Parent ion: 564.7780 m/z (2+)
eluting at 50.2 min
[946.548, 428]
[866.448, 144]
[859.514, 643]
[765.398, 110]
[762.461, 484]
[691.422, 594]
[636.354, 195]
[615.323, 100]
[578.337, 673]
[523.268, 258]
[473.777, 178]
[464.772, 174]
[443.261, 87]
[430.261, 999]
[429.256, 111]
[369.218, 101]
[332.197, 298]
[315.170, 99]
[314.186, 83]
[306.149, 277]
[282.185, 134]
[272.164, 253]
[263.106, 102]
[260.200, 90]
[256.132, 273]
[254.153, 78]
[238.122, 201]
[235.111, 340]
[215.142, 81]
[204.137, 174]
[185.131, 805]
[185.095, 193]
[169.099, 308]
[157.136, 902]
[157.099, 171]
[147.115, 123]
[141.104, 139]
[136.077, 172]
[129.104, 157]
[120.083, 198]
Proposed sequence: DFTELGSGFR
Match confidence: highly likely, 90%
Close rivals: none in contention
Modified residues: none | Formula: C50H73N13O17 | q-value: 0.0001 | Neutral mass: 1127.541 Da
Fragment assignments:
[946.548, 428] = unassigned
[866.448, 144] = y8
[859.514, 643] = unassigned
[765.398, 110] = y7
[762.461, 484] = unassigned
[691.422, 594] = unassigned
[636.354, 195] = y6
[615.323, 100] = unassigned
[578.337, 673] = unassigned
[523.268, 258] = y5
[473.777, 178] = unassigned
[464.772, 174] = unassigned
[443.261, 87] = unassigned
[430.261, 999] = unassigned
[429.256, 111] = unassigned
[369.218, 101] = unassigned
[332.197, 298] = unassigned
[315.170, 99] = unassigned
[314.186, 83] = unassigned
[306.149, 277] = unassigned
[282.185, 134] = unassigned
[272.164, 253] = unassigned
[263.106, 102] = b2
[260.200, 90] = unassigned
[256.132, 273] = unassigned
[254.153, 78] = unassigned
[238.122, 201] = unassigned
[235.111, 340] = a2
[215.142, 81] = unassigned
[204.137, 174] = unassigned
[185.131, 805] = unassigned
[185.095, 193] = unassigned
[169.099, 308] = unassigned
[157.136, 902] = unassigned
[157.099, 171] = unassigned
[147.115, 123] = unassigned
[141.104, 139] = unassigned
[136.077, 172] = unassigned
[129.104, 157] = unassigned
[120.083, 198] = Imm-F

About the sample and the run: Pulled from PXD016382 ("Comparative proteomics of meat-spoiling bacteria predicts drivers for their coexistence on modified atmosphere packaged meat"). Conditions of this sample: material: bacterial cells; medium: meat simulation medium; time: exponential growth phase. Enzymatic digestion was performed using trypsin. Tandem mass spectra were obtained on Q Exactive HF-X by means of HCD fragmentation.